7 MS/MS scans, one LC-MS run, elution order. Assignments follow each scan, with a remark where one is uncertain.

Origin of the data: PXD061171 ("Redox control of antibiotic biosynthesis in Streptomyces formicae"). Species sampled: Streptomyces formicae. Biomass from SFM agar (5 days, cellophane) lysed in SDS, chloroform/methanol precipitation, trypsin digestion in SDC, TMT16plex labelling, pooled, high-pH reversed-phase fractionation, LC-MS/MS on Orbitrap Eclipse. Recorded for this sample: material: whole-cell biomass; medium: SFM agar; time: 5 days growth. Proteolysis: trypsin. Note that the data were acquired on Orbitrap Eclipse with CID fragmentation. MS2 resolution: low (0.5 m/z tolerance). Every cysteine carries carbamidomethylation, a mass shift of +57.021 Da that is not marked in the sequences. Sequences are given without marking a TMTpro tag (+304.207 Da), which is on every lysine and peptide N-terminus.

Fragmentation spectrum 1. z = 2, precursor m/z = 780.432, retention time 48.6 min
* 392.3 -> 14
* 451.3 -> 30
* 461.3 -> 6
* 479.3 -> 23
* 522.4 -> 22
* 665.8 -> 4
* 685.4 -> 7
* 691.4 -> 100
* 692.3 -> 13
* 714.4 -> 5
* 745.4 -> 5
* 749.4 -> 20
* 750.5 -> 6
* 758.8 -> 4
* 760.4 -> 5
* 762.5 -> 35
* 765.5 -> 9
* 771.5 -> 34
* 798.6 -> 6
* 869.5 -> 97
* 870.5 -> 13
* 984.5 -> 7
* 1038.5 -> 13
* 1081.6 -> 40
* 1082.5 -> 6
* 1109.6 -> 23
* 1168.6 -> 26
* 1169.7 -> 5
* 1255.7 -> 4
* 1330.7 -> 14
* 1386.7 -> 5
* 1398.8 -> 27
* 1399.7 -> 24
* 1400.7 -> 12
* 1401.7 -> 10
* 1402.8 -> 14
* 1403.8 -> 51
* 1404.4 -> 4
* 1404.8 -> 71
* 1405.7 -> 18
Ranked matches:
- SSPDSPYAK (confident)
Peak assignments:
* 392.3 -> 14 = b1
* 451.3 -> 30 = a2 or y1
* 461.3 -> 6 = b2-H2O
* 479.3 -> 23 = b2
* 522.4 -> 22 = y2
* 665.8 -> 4 = n/a
* 685.4 -> 7 = y3
* 691.4 -> 100 = b4
* 692.3 -> 13 = b4 isotope
* 714.4 -> 5 = n/a
* 745.4 -> 5 = n/a
* 749.4 -> 20 = n/a
* 750.5 -> 6 = n/a
* 758.8 -> 4 = n/a
* 760.4 -> 5 = b5-H2O
* 762.5 -> 35 = n/a
* 765.5 -> 9 = y4-NH3
* 771.5 -> 34 = precursor-H2O^2
* 798.6 -> 6 = n/a
* 869.5 -> 97 = y5
* 870.5 -> 13 = y5 isotope
* 984.5 -> 7 = y6
* 1038.5 -> 13 = b7
* 1081.6 -> 40 = y7
* 1082.5 -> 6 = y7 isotope
* 1109.6 -> 23 = b8
* 1168.6 -> 26 = y8
* 1169.7 -> 5 = y8 isotope
* 1255.7 -> 4 = n/a
* 1330.7 -> 14 = n/a
* 1386.7 -> 5 = n/a
* 1398.8 -> 27 = n/a
* 1399.7 -> 24 = n/a
* 1400.7 -> 12 = n/a
* 1401.7 -> 10 = n/a
* 1402.8 -> 14 = n/a
* 1403.8 -> 51 = n/a
* 1404.4 -> 4 = n/a
* 1404.8 -> 71 = n/a
* 1405.7 -> 18 = n/a

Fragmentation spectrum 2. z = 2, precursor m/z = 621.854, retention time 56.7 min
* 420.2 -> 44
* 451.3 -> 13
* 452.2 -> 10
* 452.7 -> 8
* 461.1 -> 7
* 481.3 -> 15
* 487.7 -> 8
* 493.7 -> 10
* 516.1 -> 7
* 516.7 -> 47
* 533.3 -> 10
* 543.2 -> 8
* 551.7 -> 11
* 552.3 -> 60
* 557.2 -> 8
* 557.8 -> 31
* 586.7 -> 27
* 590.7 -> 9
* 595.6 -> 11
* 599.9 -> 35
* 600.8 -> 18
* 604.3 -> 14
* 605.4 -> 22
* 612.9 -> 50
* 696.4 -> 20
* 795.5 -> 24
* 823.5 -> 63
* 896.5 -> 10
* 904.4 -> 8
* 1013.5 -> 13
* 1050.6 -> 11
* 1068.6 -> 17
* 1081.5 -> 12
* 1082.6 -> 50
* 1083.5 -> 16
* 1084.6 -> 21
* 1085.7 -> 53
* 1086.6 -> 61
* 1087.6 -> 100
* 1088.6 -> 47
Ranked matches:
- DLYVTTAR (confident)
Peak assignments:
* 420.2 -> 44 = b1
* 451.3 -> 13 = n/a
* 452.2 -> 10 = n/a
* 452.7 -> 8 = n/a
* 461.1 -> 7 = n/a
* 481.3 -> 15 = n/a
* 487.7 -> 8 = n/a
* 493.7 -> 10 = n/a
* 516.1 -> 7 = n/a
* 516.7 -> 47 = n/a
* 533.3 -> 10 = b2
* 543.2 -> 8 = n/a
* 551.7 -> 11 = n/a
* 552.3 -> 60 = n/a
* 557.2 -> 8 = n/a
* 557.8 -> 31 = n/a
* 586.7 -> 27 = n/a
* 590.7 -> 9 = n/a
* 595.6 -> 11 = n/a
* 599.9 -> 35 = n/a
* 600.8 -> 18 = n/a
* 604.3 -> 14 = n/a
* 605.4 -> 22 = n/a
* 612.9 -> 50 = precursor-H2O^2
* 696.4 -> 20 = b3
* 795.5 -> 24 = b4
* 823.5 -> 63 = y7
* 896.5 -> 10 = b5
* 904.4 -> 8 = n/a
* 1013.5 -> 13 = n/a
* 1050.6 -> 11 = b7-H2O
* 1068.6 -> 17 = b7
* 1081.5 -> 12 = n/a
* 1082.6 -> 50 = n/a
* 1083.5 -> 16 = n/a
* 1084.6 -> 21 = n/a
* 1085.7 -> 53 = n/a
* 1086.6 -> 61 = n/a
* 1087.6 -> 100 = n/a
* 1088.6 -> 47 = n/a

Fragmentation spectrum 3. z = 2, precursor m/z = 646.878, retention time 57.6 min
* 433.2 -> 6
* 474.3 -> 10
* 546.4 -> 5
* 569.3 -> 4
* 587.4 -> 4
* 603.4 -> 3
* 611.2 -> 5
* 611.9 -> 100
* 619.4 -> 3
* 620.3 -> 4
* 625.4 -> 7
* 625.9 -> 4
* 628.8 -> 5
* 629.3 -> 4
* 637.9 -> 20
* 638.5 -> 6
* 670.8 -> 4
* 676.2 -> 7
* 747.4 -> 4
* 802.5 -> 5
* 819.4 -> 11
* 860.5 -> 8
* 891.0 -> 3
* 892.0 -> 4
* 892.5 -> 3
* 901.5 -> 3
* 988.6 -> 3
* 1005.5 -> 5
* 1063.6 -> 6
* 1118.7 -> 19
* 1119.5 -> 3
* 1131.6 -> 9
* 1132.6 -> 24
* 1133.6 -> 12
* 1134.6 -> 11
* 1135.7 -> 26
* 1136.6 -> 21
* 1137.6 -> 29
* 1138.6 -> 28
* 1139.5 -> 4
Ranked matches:
- QLSWIWR (tentative)
- SVGATVLADR (doubtful)
The fragments do not clearly separate these candidates.
Peak assignments, taking the likeliest candidate:
* 433.2 -> 6 = b1
* 474.3 -> 10 = y3
* 546.4 -> 5 = b2
* 569.3 -> 4 = n/a
* 587.4 -> 4 = n/a
* 603.4 -> 3 = n/a
* 611.2 -> 5 = n/a
* 611.9 -> 100 = n/a
* 619.4 -> 3 = n/a
* 620.3 -> 4 = n/a
* 625.4 -> 7 = n/a
* 625.9 -> 4 = n/a
* 628.8 -> 5 = n/a
* 629.3 -> 4 = n/a
* 637.9 -> 20 = precursor-H2O^2
* 638.5 -> 6 = n/a
* 670.8 -> 4 = n/a
* 676.2 -> 7 = n/a
* 747.4 -> 4 = y5
* 802.5 -> 5 = b4-NH3
* 819.4 -> 11 = b4
* 860.5 -> 8 = y6
* 891.0 -> 3 = n/a
* 892.0 -> 4 = n/a
* 892.5 -> 3 = n/a
* 901.5 -> 3 = n/a
* 988.6 -> 3 = n/a
* 1005.5 -> 5 = n/a
* 1063.6 -> 6 = n/a
* 1118.7 -> 19 = b6
* 1119.5 -> 3 = b6 isotope
* 1131.6 -> 9 = n/a
* 1132.6 -> 24 = n/a
* 1133.6 -> 12 = n/a
* 1134.6 -> 11 = n/a
* 1135.7 -> 26 = n/a
* 1136.6 -> 21 = n/a
* 1137.6 -> 29 = n/a
* 1138.6 -> 28 = n/a
* 1139.5 -> 4 = n/a

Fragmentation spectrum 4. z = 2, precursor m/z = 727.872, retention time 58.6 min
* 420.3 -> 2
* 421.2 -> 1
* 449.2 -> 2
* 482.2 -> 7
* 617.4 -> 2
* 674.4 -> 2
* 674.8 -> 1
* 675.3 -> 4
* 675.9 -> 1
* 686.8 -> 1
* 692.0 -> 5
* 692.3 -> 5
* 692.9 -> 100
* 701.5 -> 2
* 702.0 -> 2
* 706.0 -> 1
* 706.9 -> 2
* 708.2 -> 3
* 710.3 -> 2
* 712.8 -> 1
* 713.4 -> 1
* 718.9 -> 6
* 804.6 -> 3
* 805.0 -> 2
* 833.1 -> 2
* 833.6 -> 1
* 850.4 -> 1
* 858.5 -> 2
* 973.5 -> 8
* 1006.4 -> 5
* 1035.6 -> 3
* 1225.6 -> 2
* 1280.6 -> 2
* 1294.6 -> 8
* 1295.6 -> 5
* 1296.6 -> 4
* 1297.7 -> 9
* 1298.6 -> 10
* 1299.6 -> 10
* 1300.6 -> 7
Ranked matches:
- GSPALQDCFR (fairly confident)
Peak assignments:
* 420.3 -> 2 = n/a
* 421.2 -> 1 = n/a
* 449.2 -> 2 = b2
* 482.2 -> 7 = y3
* 617.4 -> 2 = b4
* 674.4 -> 2 = n/a
* 674.8 -> 1 = n/a
* 675.3 -> 4 = n/a
* 675.9 -> 1 = n/a
* 686.8 -> 1 = n/a
* 692.0 -> 5 = n/a
* 692.3 -> 5 = n/a
* 692.9 -> 100 = n/a
* 701.5 -> 2 = n/a
* 702.0 -> 2 = n/a
* 706.0 -> 1 = n/a
* 706.9 -> 2 = n/a
* 708.2 -> 3 = y5-NH3
* 710.3 -> 2 = n/a
* 712.8 -> 1 = n/a
* 713.4 -> 1 = n/a
* 718.9 -> 6 = precursor-H2O^2
* 804.6 -> 3 = n/a
* 805.0 -> 2 = n/a
* 833.1 -> 2 = n/a
* 833.6 -> 1 = n/a
* 850.4 -> 1 = n/a
* 858.5 -> 2 = b6
* 973.5 -> 8 = b7
* 1006.4 -> 5 = y8
* 1035.6 -> 3 = n/a
* 1225.6 -> 2 = n/a
* 1280.6 -> 2 = b9
* 1294.6 -> 8 = n/a
* 1295.6 -> 5 = n/a
* 1296.6 -> 4 = n/a
* 1297.7 -> 9 = n/a
* 1298.6 -> 10 = n/a
* 1299.6 -> 10 = n/a
* 1300.6 -> 7 = n/a

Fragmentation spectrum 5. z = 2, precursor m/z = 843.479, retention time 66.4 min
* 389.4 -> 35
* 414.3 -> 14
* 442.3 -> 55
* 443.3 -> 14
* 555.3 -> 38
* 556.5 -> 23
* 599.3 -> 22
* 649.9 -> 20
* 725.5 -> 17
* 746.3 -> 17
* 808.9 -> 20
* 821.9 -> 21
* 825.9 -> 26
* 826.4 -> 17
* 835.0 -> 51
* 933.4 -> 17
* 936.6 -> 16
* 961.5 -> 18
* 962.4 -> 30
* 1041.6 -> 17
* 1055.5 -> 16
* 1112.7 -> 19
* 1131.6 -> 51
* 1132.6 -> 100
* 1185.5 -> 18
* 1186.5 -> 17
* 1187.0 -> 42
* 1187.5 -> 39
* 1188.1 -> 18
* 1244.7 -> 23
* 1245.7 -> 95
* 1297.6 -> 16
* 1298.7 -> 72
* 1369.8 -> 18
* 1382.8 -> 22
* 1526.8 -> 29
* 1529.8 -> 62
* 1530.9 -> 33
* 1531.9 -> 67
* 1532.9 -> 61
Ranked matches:
- HIGLSEVAADTIR (fairly confident)
Peak assignments:
* 389.4 -> 35 = y3
* 414.3 -> 14 = a1
* 442.3 -> 55 = b1
* 443.3 -> 14 = b1 isotope
* 555.3 -> 38 = b2
* 556.5 -> 23 = n/a
* 599.3 -> 22 = n/a
* 649.9 -> 20 = n/a
* 725.5 -> 17 = b4
* 746.3 -> 17 = n/a
* 808.9 -> 20 = n/a
* 821.9 -> 21 = n/a
* 825.9 -> 26 = n/a
* 826.4 -> 17 = n/a
* 835.0 -> 51 = n/a
* 933.4 -> 17 = n/a
* 936.6 -> 16 = n/a
* 961.5 -> 18 = y9
* 962.4 -> 30 = n/a
* 1041.6 -> 17 = n/a
* 1055.5 -> 16 = n/a
* 1112.7 -> 19 = n/a
* 1131.6 -> 51 = y11
* 1132.6 -> 100 = n/a
* 1185.5 -> 18 = n/a
* 1186.5 -> 17 = n/a
* 1187.0 -> 42 = n/a
* 1187.5 -> 39 = n/a
* 1188.1 -> 18 = n/a
* 1244.7 -> 23 = y12
* 1245.7 -> 95 = n/a
* 1297.6 -> 16 = b10
* 1298.7 -> 72 = n/a
* 1369.8 -> 18 = n/a
* 1382.8 -> 22 = n/a
* 1526.8 -> 29 = n/a
* 1529.8 -> 62 = n/a
* 1530.9 -> 33 = n/a
* 1531.9 -> 67 = n/a
* 1532.9 -> 61 = n/a

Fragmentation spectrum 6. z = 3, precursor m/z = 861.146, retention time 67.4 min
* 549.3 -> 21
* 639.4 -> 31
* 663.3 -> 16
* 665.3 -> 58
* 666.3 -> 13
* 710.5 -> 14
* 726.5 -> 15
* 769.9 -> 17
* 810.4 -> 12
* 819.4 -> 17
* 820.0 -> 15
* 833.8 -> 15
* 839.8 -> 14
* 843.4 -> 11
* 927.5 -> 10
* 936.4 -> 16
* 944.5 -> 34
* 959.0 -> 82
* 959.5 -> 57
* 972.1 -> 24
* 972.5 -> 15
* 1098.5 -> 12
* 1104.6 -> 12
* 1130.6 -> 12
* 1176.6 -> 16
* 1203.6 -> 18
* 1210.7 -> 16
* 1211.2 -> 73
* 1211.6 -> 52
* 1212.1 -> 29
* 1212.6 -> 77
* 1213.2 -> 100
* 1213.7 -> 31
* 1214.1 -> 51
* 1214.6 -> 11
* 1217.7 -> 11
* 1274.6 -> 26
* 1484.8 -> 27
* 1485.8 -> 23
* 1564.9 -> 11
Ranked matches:
- SGTDKPLGSSVSFAPGVGGPR (confident)
Peak assignments:
* 549.3 -> 21 = b5^2
* 639.4 -> 31 = y7
* 663.3 -> 16 = n/a
* 665.3 -> 58 = b4
* 666.3 -> 13 = b4 isotope
* 710.5 -> 14 = y8
* 726.5 -> 15 = b9^2
* 769.9 -> 17 = b10^2
* 810.4 -> 12 = b11-H2O^2
* 819.4 -> 17 = b11^2
* 820.0 -> 15 = n/a
* 833.8 -> 15 = n/a
* 839.8 -> 14 = n/a
* 843.4 -> 11 = n/a
* 927.5 -> 10 = y10-NH3 or b13-H2O^2
* 936.4 -> 16 = b13^2
* 944.5 -> 34 = y10
* 959.0 -> 82 = y17^2
* 959.5 -> 57 = n/a
* 972.1 -> 24 = b14^2
* 972.5 -> 15 = n/a
* 1098.5 -> 12 = b17^2
* 1104.6 -> 12 = n/a
* 1130.6 -> 12 = y12
* 1176.6 -> 16 = b6-H2O
* 1203.6 -> 18 = n/a
* 1210.7 -> 16 = n/a
* 1211.2 -> 73 = n/a
* 1211.6 -> 52 = n/a
* 1212.1 -> 29 = n/a
* 1212.6 -> 77 = n/a
* 1213.2 -> 100 = n/a
* 1213.7 -> 31 = n/a
* 1214.1 -> 51 = n/a
* 1214.6 -> 11 = n/a
* 1217.7 -> 11 = y13
* 1274.6 -> 26 = y14
* 1484.8 -> 27 = y16
* 1485.8 -> 23 = y16 isotope
* 1564.9 -> 11 = n/a

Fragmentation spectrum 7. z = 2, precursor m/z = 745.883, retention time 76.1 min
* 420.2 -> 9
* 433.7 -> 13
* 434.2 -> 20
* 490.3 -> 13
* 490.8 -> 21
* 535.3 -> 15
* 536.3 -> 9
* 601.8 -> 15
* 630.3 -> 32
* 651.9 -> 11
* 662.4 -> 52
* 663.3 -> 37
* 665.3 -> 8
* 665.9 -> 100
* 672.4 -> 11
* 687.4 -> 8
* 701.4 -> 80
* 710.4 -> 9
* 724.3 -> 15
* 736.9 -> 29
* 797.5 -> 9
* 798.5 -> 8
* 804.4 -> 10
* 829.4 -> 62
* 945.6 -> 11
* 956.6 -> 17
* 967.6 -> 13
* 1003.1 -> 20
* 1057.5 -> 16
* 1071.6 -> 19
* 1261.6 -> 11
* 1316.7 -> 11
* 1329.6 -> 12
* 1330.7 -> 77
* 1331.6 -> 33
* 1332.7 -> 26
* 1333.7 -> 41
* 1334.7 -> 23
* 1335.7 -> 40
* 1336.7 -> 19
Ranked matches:
- ELDAAYWYR (confident)
Peak assignments:
* 420.2 -> 9 = n/a
* 433.7 -> 13 = n/a
* 434.2 -> 20 = b1
* 490.3 -> 13 = n/a
* 490.8 -> 21 = n/a
* 535.3 -> 15 = n/a
* 536.3 -> 9 = n/a
* 601.8 -> 15 = n/a
* 630.3 -> 32 = n/a
* 651.9 -> 11 = n/a
* 662.4 -> 52 = b3
* 663.3 -> 37 = n/a
* 665.3 -> 8 = n/a
* 665.9 -> 100 = n/a
* 672.4 -> 11 = n/a
* 687.4 -> 8 = y4
* 701.4 -> 80 = n/a
* 710.4 -> 9 = n/a
* 724.3 -> 15 = n/a
* 736.9 -> 29 = precursor-H2O^2
* 797.5 -> 9 = n/a
* 798.5 -> 8 = n/a
* 804.4 -> 10 = b5
* 829.4 -> 62 = y6
* 945.6 -> 11 = n/a
* 956.6 -> 17 = n/a
* 967.6 -> 13 = b6
* 1003.1 -> 20 = n/a
* 1057.5 -> 16 = y8
* 1071.6 -> 19 = n/a
* 1261.6 -> 11 = n/a
* 1316.7 -> 11 = b8
* 1329.6 -> 12 = n/a
* 1330.7 -> 77 = n/a
* 1331.6 -> 33 = n/a
* 1332.7 -> 26 = n/a
* 1333.7 -> 41 = n/a
* 1334.7 -> 23 = n/a
* 1335.7 -> 40 = n/a
* 1336.7 -> 19 = n/a